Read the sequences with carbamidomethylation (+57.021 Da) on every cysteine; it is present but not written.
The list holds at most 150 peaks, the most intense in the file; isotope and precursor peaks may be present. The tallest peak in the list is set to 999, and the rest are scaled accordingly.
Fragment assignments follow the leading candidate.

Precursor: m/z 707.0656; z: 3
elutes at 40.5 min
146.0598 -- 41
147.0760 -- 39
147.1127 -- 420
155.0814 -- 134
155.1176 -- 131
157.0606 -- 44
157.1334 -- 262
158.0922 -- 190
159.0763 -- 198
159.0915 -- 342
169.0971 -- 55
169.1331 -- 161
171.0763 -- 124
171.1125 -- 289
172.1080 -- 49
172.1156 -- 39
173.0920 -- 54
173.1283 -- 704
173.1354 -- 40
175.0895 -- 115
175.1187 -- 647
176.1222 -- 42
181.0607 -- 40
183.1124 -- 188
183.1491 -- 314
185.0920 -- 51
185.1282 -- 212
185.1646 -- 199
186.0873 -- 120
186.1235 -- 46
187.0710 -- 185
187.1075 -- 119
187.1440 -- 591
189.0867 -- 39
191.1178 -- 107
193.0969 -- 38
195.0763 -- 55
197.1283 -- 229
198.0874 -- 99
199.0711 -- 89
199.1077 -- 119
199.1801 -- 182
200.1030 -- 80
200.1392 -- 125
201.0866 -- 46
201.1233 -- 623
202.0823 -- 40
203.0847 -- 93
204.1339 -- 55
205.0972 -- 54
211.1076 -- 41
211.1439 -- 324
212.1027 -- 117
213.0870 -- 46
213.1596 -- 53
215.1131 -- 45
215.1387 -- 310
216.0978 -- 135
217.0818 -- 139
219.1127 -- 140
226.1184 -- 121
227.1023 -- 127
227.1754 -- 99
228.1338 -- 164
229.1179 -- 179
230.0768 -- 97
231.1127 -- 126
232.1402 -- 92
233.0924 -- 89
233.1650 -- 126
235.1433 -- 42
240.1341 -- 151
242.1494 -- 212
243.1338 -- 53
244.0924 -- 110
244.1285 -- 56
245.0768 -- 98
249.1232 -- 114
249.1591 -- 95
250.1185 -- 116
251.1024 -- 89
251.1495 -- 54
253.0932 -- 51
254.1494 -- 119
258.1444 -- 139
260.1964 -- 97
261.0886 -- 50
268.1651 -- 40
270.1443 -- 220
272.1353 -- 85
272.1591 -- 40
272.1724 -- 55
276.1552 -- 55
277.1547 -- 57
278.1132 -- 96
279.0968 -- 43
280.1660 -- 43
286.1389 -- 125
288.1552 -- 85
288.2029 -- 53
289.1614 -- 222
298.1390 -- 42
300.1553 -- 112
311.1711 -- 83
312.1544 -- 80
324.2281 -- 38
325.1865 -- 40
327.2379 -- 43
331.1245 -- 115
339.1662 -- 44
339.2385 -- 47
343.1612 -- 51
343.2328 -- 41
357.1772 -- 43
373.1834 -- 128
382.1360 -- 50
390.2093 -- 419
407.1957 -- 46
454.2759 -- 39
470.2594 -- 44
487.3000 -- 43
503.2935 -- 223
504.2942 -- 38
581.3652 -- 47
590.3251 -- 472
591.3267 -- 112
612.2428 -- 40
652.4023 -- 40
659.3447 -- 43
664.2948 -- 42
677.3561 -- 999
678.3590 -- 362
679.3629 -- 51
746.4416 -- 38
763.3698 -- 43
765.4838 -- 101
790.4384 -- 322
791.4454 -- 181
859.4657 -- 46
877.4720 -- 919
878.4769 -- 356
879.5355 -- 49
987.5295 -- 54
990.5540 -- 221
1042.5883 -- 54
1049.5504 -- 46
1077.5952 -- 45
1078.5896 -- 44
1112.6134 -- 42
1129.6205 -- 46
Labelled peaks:
m/z 677.3561: y7
m/z 877.4720: y9
m/z 175.1187: y1
m/z 590.3251: y6
m/z 390.2093: y4
m/z 678.3590: y7+i
m/z 878.4769: y9+i
m/z 211.1439: b2
m/z 790.4384: y8
m/z 183.1491: a2
m/z 503.2935: y5
m/z 289.1614: y3
m/z 990.5540: y10
m/z 270.1443: internal SIS-H2O
m/z 158.0922: y1-NH3
m/z 791.4454: y8+i
m/z 216.0978: internal TGG
m/z 373.1834: y4-NH3
m/z 254.1494: internal LTG-H2O
m/z 591.3267: y6+i
m/z 765.4838: b7
m/z 198.0874: internal TGG-H2O
m/z 232.1402: y2
m/z 288.1552: internal SIS
m/z 272.1353: y3-NH3
m/z 1042.5883: b9
m/z 679.3629: y7+2i
m/z 879.5355: b8
m/z 581.3652: b5
m/z 339.2385: internal PLK
m/z 1129.6205: b10
m/z 859.4657: y9-H2O
m/z 1077.5952: y11
m/z 215.1131: y2-NH3
m/z 1078.5896: y11+i
m/z 659.3447: y7-H2O
m/z 176.1222: y1+i
m/z 652.4023: internal PLKELA
m/z 272.1591: internal LTG
m/z 504.2942: y5+i
m/z 324.2281: b3
Sequences that fit: {"IPLKELANYSISLSSLTGGR": "50%", "IPLKELANYSISLSSITGGR": "50%"}
Neutral mass: 2118.175 Da

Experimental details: Proteolysis: trypsin. How were the spectra acquired? On Q Exactive, using HCD.